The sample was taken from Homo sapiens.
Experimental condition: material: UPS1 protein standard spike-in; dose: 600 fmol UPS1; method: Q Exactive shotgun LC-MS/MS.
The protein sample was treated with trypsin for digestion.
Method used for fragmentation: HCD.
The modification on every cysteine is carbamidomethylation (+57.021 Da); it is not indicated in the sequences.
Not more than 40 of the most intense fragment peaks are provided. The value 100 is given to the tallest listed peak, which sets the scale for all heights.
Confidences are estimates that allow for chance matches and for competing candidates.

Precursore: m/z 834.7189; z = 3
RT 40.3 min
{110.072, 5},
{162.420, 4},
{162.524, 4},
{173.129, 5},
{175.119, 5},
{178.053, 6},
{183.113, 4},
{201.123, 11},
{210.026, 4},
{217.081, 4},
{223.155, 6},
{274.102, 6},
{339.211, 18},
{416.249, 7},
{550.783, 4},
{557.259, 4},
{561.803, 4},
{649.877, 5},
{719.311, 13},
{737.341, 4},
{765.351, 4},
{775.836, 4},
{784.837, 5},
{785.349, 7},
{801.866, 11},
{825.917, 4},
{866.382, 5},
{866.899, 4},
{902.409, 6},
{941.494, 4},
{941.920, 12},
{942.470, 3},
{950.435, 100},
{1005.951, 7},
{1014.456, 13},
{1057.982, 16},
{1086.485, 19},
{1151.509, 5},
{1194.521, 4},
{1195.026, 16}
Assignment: LSEGSQPAEEEEDQETPSRNLR isolated at M+1 (good)
Formula: C100H161N31O44
Theoretical neutral mass: 2500.1314 Da
Cleavages seen: 11 of 21
Organism: Homo sapiens
Residues the ladder does not order: P7-A8, E11-D13, Q14-L21
Fragment annotation:
173.129 a2
175.119 y1
183.113 b2-H2O
201.123 b2
217.081 internal-SE
274.102 internal-SEG
550.783 y9++
737.341 y12++
801.866 y13++
866.382 y14++
941.920 y16-NH3++
950.435 y16++
1005.951 y17-NH3++
1014.456 y17++
1057.982 y18++
1086.485 y19++
1194.521 y21++
1195.026 y21++ isotope